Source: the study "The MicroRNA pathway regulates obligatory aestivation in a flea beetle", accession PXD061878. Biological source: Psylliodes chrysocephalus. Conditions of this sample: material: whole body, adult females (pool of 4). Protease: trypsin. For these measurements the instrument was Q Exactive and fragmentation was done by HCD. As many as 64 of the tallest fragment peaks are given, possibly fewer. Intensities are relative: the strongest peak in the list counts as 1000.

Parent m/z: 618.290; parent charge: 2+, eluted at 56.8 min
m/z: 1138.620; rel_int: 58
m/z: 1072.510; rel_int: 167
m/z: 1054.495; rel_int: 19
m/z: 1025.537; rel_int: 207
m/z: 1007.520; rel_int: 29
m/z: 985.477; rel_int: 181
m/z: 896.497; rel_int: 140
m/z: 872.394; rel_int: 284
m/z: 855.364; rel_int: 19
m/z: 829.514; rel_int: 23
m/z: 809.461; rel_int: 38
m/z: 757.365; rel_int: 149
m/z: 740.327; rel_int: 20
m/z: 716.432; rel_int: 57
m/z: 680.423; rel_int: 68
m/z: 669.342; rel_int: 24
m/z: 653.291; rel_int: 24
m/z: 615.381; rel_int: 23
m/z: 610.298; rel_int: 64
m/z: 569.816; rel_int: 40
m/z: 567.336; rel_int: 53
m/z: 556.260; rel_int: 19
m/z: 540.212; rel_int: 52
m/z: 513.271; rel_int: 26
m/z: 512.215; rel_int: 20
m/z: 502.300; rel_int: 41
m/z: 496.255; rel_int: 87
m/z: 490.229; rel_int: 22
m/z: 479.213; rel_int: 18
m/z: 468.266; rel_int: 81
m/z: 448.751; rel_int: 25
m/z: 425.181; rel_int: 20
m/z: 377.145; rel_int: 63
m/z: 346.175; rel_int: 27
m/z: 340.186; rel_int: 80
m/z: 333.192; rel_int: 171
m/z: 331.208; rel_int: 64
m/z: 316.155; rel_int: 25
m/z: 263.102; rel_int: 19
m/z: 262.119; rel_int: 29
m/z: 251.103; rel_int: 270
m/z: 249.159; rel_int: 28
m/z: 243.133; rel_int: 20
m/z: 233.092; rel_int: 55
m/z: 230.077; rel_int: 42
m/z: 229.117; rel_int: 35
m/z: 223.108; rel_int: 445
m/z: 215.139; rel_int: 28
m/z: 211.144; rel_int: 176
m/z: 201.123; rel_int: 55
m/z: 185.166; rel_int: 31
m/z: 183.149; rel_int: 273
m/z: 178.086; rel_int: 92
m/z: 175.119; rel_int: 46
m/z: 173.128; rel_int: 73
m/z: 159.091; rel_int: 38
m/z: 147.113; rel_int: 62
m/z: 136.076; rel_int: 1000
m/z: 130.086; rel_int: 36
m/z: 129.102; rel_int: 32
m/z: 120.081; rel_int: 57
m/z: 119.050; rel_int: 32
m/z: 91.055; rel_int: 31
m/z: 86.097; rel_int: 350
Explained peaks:
* 86.097 = immonium L/I
* 120.081 = immonium F
* 129.102 = y1-18
* 130.086 = y1-17
* 136.076 = immonium Y
* 147.113 = y1
* 159.091 = immonium W
* 173.128 = internal-SI-28
* 201.123 = internal-SI
* 223.108 = a2
* 229.117 = internal-ID
* 233.092 = b2-18
* 251.103 = b2
* 262.119 = internal-FN
* 263.102 = internal-DF
* 333.192 = y2
* 346.175 = b3-18
* 377.145 = internal-DFN
* 425.181 = internal-FNY
* 479.213 = b4
* 490.229 = internal-IDFN
* 496.255 = y3
* 540.212 = internal-DFNY
* 610.298 = y4
* 740.327 = b6
* 757.365 = y5
* 855.364 = y6-17
* 872.394 = y6
* 985.477 = y7
* 1054.495 = y8-18
* 1072.510 = y8
Shortlist:
- YSIDFNYWK	0.99
Elemental formula: C61H78N12O16
Monoisotopic mass: 1234.5659 Da
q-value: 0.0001
From protein: lysozyme (PSYICH_LOCUS11815, A0A9P0D9C3)
Taxon: Psylliodes chrysocephalus
Neutral mass: 1234.565 Da